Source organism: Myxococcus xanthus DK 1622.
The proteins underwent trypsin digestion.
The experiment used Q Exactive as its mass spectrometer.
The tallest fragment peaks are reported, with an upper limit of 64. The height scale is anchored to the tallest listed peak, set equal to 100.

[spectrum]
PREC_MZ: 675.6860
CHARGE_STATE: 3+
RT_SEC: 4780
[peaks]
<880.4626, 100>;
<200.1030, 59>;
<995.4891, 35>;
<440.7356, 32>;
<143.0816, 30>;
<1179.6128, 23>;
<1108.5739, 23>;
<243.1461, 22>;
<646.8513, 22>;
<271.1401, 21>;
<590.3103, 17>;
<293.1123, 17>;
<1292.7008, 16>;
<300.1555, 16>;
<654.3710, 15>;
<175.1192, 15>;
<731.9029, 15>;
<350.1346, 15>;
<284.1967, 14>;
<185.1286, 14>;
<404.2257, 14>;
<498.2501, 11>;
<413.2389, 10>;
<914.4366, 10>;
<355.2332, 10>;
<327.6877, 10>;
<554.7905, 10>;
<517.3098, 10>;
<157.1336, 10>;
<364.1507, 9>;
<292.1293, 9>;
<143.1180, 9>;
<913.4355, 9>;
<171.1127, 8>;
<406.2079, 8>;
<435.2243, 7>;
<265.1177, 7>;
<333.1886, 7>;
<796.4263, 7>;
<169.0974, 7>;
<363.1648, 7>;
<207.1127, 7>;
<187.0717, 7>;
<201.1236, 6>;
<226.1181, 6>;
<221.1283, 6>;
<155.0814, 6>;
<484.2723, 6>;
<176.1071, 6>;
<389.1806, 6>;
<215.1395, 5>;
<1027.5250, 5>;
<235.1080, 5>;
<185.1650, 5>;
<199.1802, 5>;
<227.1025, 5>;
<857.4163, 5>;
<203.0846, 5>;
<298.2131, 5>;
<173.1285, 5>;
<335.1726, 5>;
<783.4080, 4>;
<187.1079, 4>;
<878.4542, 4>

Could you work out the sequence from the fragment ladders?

Neutral mass 2024.036 Da (precursor m/z 675.6860, 3+).

y series (read from the C-terminus; start 19.018, water plus a proton):
y1 175.1192: +156.1014 = R
y3 333.1886: +158.0694 = a gap, perhaps A + S, or G + T
y4 404.2257: +71.0371 = A
y5 517.3098: +113.0841 = L/I
y6 654.3710: +137.0612 = H
y7 783.4080: +129.0370 = E
y8 880.4626: +97.0546 = P
y9 995.4891: +115.0265 = D
y10 1108.5739: +113.0848 = L/I
y11 1179.6128: +71.0389 = A
y12 1292.7008: +113.0880 = L/I
Whole peptide (MH+) minus the last y ion: 732.34 = unidentified residues

b series, N-terminal end first, starting from the mass of a proton (1.007):
b2 143.0816: +142.0743 = perhaps A + A
b3 200.1030: +57.0214 = G
b4 271.1401: +71.0371 = A

Between the cleavages of b 271.1401 and y 1292.7008, by the precursor mass: 462.21 = unidentified residues

Partial sequence: <142.0743>GA<462.21>LALDPEHLA<158.0694>R. L is written for L/I.

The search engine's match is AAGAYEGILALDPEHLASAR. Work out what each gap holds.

142.0743: AA, 142.074 by calculation
462.21: YEGI, 462.211 by calculation
158.0694: SA, 158.069 by calculation
Calculated mass 2024.033 Da; observed 2024.036 Da.

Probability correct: 99%
Ion assignments: 880.4626 (y8), 200.1030 (b3), 995.4891 (y9), 440.7356 (y8²⁺), 143.0816 (b2), 1179.6128 (y11), 1108.5739 (y10), 243.1461 (a4), 646.8513 (y12²⁺), 271.1401 (b4), 590.3103 (y11²⁺), 293.1123 (YE internal), 1292.7008 (y12), 300.1555 (EGI internal), 654.3710 (y6), 175.1192 (y1), 731.9029 (y14²⁺), 350.1346 (YEG internal), 284.1967 (GIL internal), 185.1286 (LA internal), 404.2257 (y4), 498.2501 (y9²⁺), 413.2389 (EGIL internal), 355.2332 (GILA internal), 327.6877 (y6²⁺), 554.7905 (y10²⁺), 517.3098 (y5), 157.1336 (LA-CO internal), 364.1507 (AYE internal), 292.1293 (GAY internal), 143.1180 (GI-CO internal), 171.1127 (GI internal), 265.1177 (YE-CO internal), 333.1886 (y3), 796.4263 (y15²⁺), 363.1648 (AGAY internal), 207.1127 (AY-CO internal), 187.0717 (EG internal), 235.1080 (AY internal), 227.1025 (PE internal), 298.2131 (ILA internal), 783.4080 (y7)